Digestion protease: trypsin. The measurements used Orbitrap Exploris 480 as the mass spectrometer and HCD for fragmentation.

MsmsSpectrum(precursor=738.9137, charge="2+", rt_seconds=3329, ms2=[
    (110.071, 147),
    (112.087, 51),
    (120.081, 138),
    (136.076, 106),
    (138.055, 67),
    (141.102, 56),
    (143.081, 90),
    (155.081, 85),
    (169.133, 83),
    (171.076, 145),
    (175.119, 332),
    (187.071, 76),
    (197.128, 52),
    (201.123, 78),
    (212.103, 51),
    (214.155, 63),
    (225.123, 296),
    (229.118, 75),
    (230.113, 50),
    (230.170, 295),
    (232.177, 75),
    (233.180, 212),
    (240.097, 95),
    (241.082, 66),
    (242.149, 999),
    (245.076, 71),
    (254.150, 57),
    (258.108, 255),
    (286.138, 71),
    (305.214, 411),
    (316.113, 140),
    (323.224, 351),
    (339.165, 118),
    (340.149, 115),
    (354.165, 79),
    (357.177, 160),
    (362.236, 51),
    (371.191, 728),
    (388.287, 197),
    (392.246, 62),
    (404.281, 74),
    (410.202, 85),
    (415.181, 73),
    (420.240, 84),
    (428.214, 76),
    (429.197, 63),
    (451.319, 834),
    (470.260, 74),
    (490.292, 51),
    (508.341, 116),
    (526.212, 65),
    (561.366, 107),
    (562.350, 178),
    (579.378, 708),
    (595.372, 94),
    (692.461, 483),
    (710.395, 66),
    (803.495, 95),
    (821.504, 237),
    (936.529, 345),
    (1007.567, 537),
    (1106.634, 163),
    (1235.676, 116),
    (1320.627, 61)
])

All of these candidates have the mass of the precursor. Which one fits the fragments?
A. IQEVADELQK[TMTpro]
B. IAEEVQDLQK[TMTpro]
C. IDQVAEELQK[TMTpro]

Candidate A, IQEVADELQK[TMTpro]. Looking at matched b and y ions, we get 11 for A, 3 for B and 6 for C.

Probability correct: 99%
Peak labels:
y(1): 451.319
y(2): 579.378
y(3): 692.461
y(4): 821.504
y(5): 936.529
y(6): 1007.567
y(7): 1106.634
y(8): 1235.676
b(2): 242.149
b(3): 371.191
b(4): 470.260
y(2)-18: 561.366
y(2)-17: 562.350
y(4)-18: 803.495
b(2)-17: 225.123
b(3)-17: 354.165
a(2): 214.155
internal AD: 187.071
internal EV-28: 201.123
internal EV: 229.118
internal QE-28: 230.113
internal QE-18: 240.097
internal DE: 245.076
internal QE: 258.108
internal VAD: 286.138
internal ADE: 316.113
internal QEV-18: 339.165
internal QEV: 357.177
internal EVAD: 415.181
internal QEVA: 428.214
internal ADEL: 429.197
whole tag: 305.214